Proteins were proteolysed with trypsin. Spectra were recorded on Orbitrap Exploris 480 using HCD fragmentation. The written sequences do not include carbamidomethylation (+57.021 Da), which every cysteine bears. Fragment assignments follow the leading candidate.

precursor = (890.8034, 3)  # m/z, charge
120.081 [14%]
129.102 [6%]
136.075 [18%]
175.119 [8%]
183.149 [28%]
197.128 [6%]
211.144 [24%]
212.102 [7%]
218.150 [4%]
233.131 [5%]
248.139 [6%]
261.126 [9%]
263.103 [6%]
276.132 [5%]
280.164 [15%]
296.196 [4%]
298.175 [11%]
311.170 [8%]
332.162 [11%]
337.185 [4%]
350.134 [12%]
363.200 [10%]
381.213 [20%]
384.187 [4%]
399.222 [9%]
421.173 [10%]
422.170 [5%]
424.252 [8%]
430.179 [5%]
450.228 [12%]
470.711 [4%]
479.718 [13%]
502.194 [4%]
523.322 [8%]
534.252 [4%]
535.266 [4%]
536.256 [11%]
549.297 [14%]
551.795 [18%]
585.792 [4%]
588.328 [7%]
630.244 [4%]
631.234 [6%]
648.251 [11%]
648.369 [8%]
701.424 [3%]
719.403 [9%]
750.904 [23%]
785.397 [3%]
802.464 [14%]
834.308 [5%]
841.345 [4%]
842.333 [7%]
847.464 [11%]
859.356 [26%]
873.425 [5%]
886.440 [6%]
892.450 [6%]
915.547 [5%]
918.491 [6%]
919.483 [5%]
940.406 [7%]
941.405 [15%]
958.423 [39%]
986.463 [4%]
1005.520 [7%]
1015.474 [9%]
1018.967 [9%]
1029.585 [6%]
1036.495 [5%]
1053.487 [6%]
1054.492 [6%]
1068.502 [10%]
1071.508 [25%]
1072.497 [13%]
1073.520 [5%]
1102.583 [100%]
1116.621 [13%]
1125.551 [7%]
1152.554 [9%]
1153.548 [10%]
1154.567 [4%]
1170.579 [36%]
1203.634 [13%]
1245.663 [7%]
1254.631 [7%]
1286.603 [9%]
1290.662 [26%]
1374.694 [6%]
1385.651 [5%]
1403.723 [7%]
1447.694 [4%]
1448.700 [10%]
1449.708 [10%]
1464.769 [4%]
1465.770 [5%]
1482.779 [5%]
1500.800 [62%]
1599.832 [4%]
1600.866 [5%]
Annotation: y1 at 175.119, y3 at 363.200, y4 at 450.228, y5 at 549.297, y6 at 648.369, y7 at 719.403, y8 at 847.464, y9 at 918.491, y10 at 1005.520, y11 at 1102.583, y11++ at 551.795, y12 at 1203.634, y13 at 1290.662, y15 at 1500.800, y15++ at 750.904, b2 at 276.132, b6 at 648.251, b8 at 859.356, b9 at 958.423, b10 at 1071.508, b11 at 1170.579, y15-H2O at 1482.779, b5-NH3 at 502.194, b6-H2O at 630.244, b6-NH3 at 631.234, b8-H2O at 841.345, b8-NH3 at 842.333, b9-H2O at 940.406, b9-NH3 at 941.405, b10-H2O at 1053.487, b10-NH3 at 1054.492, b11-H2O at 1152.554, b11-NH3 at 1153.548, a2 at 248.139, internal PI-CO at 183.149, internal VP at 197.128, internal PI at 211.144, internal PN at 212.102, internal PIS-H2O at 280.164, internal PIS at 298.175, internal PNV at 311.170, internal PSAQ at 384.187, internal PIST at 399.222, internal PNVI at 424.252, internal PNVIV at 523.322, imm(F) at 120.081
Candidate peptides:
* QFAGDEPNVIVPISTPSAQAVVSSTR	0.90
Formula: C116H188N32O40; Monoisotopic mass: 2669.3661 Da; Intensity explained: 65%